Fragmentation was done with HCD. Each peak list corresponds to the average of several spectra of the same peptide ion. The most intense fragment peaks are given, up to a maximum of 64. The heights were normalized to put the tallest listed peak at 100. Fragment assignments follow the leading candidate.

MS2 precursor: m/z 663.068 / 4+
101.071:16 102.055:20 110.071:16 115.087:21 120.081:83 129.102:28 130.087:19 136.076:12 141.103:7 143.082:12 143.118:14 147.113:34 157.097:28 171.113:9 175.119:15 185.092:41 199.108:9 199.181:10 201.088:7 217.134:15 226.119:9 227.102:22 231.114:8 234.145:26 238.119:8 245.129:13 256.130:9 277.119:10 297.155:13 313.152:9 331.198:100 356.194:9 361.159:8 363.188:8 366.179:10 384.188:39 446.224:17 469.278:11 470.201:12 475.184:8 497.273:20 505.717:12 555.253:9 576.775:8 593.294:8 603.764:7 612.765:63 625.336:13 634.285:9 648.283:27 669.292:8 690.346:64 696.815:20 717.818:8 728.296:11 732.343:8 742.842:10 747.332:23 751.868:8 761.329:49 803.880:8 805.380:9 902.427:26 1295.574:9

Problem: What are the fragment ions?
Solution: y1 147.11, y2 234.15, y3 331.20, y4 446.22, y5 593.29, y6 690.35, y7 805.38, y8 902.43, b2 185.09, b3 256.13, b4 313.15, b5 384.19, b6 497.27, b7 625.34, b13 1295.57, y1-H2O 129.10, y1-NH3 130.09, b3-H2O 238.12, b5-H2O 366.18, a2 157.10, a5 356.19, a6 469.28, internal-AV-CO 143.12, internal-AV 171.11, internal-PE-CO 199.11, internal-PF-CO 217.13, internal-PAG 226.12, internal-PE 227.10, internal-PF 245.13, internal-PAGA 297.16, internal-DPFD 475.18, internal-PDPFDP 669.29, Q immonium 101.07, E immonium 102.06, F immonium 120.08

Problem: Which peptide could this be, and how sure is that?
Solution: SPAGAIQFEAVDAPEIIPDPFDPSK, carrying a potassium ion in place of a proton (+37.956 Da) at an undetermined site (99%)

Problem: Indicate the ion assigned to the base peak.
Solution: Peak m/z 331.198 -> y3: the last 3 residues (PSK), charge 1+.

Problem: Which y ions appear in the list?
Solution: y1, y2, y3, y4, y5, y6, y7 and y8.